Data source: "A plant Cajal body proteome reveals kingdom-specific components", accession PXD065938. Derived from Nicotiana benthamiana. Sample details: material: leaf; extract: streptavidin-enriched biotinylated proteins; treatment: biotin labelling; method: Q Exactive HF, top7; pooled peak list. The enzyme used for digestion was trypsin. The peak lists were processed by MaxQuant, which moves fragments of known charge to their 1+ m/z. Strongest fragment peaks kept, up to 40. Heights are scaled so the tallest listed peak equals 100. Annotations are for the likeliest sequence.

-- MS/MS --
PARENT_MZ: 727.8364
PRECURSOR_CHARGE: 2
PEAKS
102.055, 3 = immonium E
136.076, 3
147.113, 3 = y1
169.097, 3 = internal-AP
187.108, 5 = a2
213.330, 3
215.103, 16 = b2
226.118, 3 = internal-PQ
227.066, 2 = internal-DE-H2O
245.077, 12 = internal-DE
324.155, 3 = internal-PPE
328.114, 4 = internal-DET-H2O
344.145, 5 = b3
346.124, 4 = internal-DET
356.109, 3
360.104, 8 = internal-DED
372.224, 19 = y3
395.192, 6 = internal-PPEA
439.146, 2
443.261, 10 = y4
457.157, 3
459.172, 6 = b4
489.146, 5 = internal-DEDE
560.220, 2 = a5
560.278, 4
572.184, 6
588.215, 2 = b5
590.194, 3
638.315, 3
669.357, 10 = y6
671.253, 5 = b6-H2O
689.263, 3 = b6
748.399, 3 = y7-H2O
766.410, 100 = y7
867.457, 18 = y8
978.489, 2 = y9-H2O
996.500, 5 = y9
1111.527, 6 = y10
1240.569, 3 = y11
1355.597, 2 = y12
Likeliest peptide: VDEDETPPEAPQK
Confidence: confident
PTMs: none
Formula: C61H95N15O26
Precursor mass error: +0.7 ppm
Explained intensity: 90%
Bonds covered: 10 of 12
Observed mass: 1453.658 Da